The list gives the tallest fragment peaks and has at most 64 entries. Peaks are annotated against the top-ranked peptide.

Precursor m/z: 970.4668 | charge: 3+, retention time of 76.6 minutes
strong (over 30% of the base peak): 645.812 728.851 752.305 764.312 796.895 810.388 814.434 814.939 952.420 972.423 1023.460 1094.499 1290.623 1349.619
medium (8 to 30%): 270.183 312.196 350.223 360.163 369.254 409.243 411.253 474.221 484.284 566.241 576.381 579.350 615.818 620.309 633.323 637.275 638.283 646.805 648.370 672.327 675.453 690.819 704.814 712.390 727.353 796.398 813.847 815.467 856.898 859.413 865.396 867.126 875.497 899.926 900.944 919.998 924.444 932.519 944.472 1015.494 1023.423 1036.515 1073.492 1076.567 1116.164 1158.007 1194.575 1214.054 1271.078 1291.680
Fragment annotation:
m/z 270.183: b(3)+
m/z 369.254: b(4)+
m/z 484.284: b(5)+
m/z 566.241: y(5)+
m/z 579.350: b(6)-H2O+
m/z 637.275: y(6)+
m/z 645.812: y(13)++
m/z 712.390: b(7)+
m/z 727.353: y(14)++
m/z 728.851: b(14)++
m/z 752.305: y(7)+
m/z 810.388: b(15)++
m/z 865.396: y(8)+
m/z 899.926: b(17)-NH3++
m/z 952.420: y(9)+
m/z 1023.460: y(10)+
m/z 1094.499: y(11)+
m/z 1271.078: y(24)++
m/z 1290.623: y(13)+
Rank 1: IVGVDIDTSHFTGNYPVAASIDACCVNK
Probability: 90%
Modified residues: none
Theoretical neutral mass: 2908.3735 Da
Precursor mass error: +1.7 ppm
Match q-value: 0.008
Measured neutral mass: 2908.379 Da
Stretches of unproven order: I1-G3, I6-D7, T8-N14, P16-V17, C24-K28

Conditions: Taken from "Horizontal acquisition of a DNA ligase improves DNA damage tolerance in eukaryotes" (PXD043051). Sample species: Adineta vaga. Conditions of this sample: material: whole animal soluble protein extract. Protease: trypsin. MS used: timsTOF Pro.